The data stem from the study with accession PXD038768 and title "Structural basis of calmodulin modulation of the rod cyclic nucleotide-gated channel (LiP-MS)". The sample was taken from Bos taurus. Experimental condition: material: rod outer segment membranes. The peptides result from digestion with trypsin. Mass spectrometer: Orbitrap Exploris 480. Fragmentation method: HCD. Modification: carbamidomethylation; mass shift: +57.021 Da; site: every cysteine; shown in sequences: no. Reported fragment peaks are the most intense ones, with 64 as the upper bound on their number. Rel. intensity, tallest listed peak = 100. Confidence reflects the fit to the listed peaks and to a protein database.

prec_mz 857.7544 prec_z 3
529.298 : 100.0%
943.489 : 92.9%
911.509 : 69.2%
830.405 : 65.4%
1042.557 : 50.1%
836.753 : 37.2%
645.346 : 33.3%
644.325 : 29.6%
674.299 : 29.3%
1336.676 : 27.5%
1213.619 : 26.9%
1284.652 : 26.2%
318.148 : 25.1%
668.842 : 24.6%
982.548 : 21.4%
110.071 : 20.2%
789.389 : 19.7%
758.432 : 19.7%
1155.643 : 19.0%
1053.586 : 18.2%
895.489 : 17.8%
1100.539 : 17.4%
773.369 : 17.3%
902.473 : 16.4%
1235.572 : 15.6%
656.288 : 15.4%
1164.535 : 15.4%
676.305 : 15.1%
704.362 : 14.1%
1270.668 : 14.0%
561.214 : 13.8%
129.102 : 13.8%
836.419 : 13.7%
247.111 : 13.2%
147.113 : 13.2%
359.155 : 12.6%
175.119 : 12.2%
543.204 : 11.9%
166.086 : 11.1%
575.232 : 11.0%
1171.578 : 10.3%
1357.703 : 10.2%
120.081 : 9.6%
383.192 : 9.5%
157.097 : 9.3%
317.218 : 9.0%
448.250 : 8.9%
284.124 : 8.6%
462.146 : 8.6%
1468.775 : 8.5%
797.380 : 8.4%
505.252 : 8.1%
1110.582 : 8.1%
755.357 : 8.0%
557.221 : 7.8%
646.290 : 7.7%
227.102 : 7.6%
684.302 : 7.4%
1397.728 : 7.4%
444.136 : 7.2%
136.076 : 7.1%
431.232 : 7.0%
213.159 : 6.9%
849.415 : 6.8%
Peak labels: 110.071 -> imm. H, 120.081 -> imm. F, 175.119 -> y1, 284.124 -> internal DAP, 448.250 -> y7^2+, 645.346 -> y5, 668.842 -> y11^2+, 676.305 -> b5, 704.362 -> y12^2+, 758.432 -> y6, 789.389 -> b6, 836.419 -> p-CH4SO^3+, 836.753 -> p-CH4SO^3+ M+1, 895.489 -> y7, 902.473 -> b7, 1100.539 -> b9-CH4SO, 1110.582 -> y9, 1164.535 -> b9, 1171.578 -> b10-CH4SO, 1235.572 -> b10, 1336.676 -> y11
Likeliest peptide: RDFQELLM[Oxidation]DAPESQHLGQVWR (99%)
Formula: C112H171N33O35S | Explained intensity: 29% | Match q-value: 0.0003 | Source protein: Retinal-specific phospholipid-transporting ATPase ABCA4 (ABCA4, F1MWM0) | Position in protein: 107-127 | Species: Bos taurus | Precursor neutral mass: 2570.241 Da | Termini: one end was not made by the enzyme